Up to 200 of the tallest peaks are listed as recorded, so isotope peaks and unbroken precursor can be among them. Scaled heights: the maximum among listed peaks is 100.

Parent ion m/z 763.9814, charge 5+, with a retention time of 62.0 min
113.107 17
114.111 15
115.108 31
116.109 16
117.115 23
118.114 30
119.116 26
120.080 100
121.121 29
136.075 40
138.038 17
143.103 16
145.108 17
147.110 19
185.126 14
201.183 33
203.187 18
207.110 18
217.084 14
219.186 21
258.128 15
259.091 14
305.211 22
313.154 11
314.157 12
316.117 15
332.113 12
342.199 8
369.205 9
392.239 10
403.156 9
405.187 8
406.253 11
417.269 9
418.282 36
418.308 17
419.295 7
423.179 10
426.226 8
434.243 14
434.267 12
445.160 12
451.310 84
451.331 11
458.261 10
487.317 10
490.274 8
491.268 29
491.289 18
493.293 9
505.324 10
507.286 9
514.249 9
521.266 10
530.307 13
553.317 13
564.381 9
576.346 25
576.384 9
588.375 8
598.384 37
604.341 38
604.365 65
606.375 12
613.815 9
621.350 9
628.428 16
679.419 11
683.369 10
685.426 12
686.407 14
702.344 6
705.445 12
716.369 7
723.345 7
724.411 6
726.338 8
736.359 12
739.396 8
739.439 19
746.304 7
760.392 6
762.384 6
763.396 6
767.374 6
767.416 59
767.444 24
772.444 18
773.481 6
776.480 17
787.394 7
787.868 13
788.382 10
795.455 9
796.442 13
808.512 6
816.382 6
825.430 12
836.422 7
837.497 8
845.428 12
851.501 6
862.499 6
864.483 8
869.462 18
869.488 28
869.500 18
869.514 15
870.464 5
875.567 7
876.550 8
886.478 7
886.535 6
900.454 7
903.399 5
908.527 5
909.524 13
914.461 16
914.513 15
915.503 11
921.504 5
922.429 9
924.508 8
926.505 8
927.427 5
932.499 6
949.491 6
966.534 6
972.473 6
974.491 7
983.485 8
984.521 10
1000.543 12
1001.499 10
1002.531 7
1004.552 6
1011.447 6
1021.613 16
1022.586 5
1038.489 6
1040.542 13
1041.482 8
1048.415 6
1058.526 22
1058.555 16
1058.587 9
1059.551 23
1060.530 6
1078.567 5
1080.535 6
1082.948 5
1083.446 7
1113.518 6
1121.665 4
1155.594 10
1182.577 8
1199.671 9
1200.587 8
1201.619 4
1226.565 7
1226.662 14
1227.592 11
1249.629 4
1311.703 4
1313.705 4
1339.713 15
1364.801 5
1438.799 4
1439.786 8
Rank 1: (itraq8)-EGLYFSGPALVFEGEESMIAAISEDPSSFK(itraq8) 90%
Calculated monoisotopic mass: 3814.9113 Da | Bonds covered: 15 of 29 | Order not fixed by the main ion series: E1-G2, F5-G7, A9-L10, F12-A21, S23-E24
Interpreted peaks: y1 451.310 | b3 604.365 | b4 767.416 | imm. Y 136.075 | y2 598.384 | tag reporter 115.108 | tag reporter 118.114 | tag reporter 121.121 | b2 491.268 | tag reporter 119.116 | tag reporter 117.115 | intact tag 305.211 | y4 772.444 | y5 869.500 | tag reporter 113.107 | b7 1058.555 | tag reporter 116.109 | b10 1339.713 | tag reporter 114.111 | b7-H2O 1040.542 | y3 685.426 | a1 406.253 | y6 984.521 | b8 1155.594 | y8 1200.587 | y8-H2O 1182.577 | y6-H2O 966.534 | y15-H2O^2 949.491 | precursor-H2O^5 760.392 | y5-H2O 851.501 | b11 1438.799 | y9 1313.705

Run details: In terms of species, the sample is from Arachis hypogaea. Sample details: run type: fraction series; material: shell; extract: high-pH reversed-phase peptide fraction; itraq channels: mixed treatment conditions. Protease: trypsin. The mass spectrometer was TripleTOF 5600.